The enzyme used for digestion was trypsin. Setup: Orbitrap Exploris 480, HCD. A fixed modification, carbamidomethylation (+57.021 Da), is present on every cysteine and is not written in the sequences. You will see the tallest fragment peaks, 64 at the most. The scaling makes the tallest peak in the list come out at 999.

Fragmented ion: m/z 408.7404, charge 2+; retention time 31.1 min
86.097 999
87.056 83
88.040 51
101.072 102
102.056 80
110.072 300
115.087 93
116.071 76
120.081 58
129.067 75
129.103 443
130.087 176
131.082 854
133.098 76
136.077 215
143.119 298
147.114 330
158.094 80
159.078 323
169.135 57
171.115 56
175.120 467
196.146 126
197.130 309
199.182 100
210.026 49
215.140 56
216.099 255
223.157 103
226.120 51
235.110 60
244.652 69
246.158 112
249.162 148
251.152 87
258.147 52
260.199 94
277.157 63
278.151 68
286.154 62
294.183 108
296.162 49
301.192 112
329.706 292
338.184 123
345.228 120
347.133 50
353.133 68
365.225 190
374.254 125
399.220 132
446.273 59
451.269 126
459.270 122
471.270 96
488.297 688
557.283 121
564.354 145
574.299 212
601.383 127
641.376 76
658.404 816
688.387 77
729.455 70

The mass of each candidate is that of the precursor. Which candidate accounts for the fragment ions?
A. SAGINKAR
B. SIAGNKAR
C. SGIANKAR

SAGINKAR, labeled A.

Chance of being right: 99%
Matched peaks:
86.097	immonium L/I
87.056	immonium N
101.072	AG-CO internal
129.067	AG internal
131.082	a_2
143.119	GI-CO internal
158.094	y_1-NH3
159.078	b_2
171.115	GI internal
175.120	y_1
216.099	b_3
244.652	y_4++
246.158	y_2
277.157	b_6-H2O++
301.192	y_5++
329.706	y_6++
365.225	y_7++
374.254	y_3
471.270	y_4-NH3
488.297	y_4
601.383	y_5
641.376	y_6-NH3
658.404	y_6